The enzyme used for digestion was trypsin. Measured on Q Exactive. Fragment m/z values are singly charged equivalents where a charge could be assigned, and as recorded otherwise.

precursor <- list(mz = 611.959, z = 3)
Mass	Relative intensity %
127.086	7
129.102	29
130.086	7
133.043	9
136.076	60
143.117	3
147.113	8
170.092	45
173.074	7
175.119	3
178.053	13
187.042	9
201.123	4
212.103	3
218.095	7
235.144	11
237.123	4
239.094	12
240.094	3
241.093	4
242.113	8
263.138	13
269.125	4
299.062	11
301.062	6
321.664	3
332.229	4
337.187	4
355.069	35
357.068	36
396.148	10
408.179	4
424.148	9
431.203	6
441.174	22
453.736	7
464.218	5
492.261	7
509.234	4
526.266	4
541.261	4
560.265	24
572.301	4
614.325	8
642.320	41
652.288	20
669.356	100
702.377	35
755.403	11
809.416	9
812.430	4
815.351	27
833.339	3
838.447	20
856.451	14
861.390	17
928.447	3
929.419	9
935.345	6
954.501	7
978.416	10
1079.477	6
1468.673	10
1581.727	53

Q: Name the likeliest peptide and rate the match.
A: LRENELTYYC[Carbamidomethyl]C[Carbamidomethyl]K[Carbamidomethyl]K
Conf.: high

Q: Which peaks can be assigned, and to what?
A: 147.113 y(1) | 332.229 y(2) | 492.261 y(3) | 652.288 y(4) | 815.351 y(5) | 408.179 y(5)^2 | 978.416 y(6) | 642.320 b(5) | 321.664 b(5)^2 | 755.403 b(6) | 856.451 b(7) | 129.102 y(1)-18 | 130.086 y(1)-17 | 127.086 b(2)-17^2 | 838.447 b(7)-18 | 614.325 a(5) | 541.261 int. LTYY | 133.043 immonium C(cam) | 136.076 immonium Y

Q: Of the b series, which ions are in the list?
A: b5, b6 and b7.